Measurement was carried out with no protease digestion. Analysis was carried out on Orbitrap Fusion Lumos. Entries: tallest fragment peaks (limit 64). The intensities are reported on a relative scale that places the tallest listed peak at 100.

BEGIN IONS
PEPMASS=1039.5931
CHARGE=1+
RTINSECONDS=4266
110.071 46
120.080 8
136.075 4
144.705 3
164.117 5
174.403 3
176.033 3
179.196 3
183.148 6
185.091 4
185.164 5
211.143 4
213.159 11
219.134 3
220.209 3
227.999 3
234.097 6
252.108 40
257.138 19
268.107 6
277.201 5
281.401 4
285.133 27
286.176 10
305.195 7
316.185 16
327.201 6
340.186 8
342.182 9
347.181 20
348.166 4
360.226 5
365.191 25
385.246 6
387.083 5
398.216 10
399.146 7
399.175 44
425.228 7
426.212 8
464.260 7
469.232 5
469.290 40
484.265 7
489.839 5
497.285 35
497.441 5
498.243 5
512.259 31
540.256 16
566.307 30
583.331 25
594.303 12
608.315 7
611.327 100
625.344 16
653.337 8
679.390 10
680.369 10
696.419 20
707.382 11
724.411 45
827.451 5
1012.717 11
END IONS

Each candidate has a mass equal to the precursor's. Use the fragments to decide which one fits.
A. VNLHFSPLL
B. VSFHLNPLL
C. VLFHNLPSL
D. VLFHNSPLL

C, sequence VLFHNLPSL. Totals of matched b and y ions: 3 for A, 0 for B, 8 for C and 6 for D.

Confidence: 0.99
Assignments: 110.071 is imm H; 120.080 is imm F; 185.164 is a_2; 213.159 is b_2; 219.134 is y_2; 316.185 is y_3; 360.226 is b_3; 365.191 is HNL internal; 398.216 is LFH internal; 399.175 is FHN internal; 469.290 is a_4; 497.285 is b_4; 512.259 is LFHN internal; 583.331 is a_5; 594.303 is b_5-NH3; 611.327 is b_5; 680.369 is y_6; 696.419 is a_6; 707.382 is b_6-NH3; 724.411 is b_6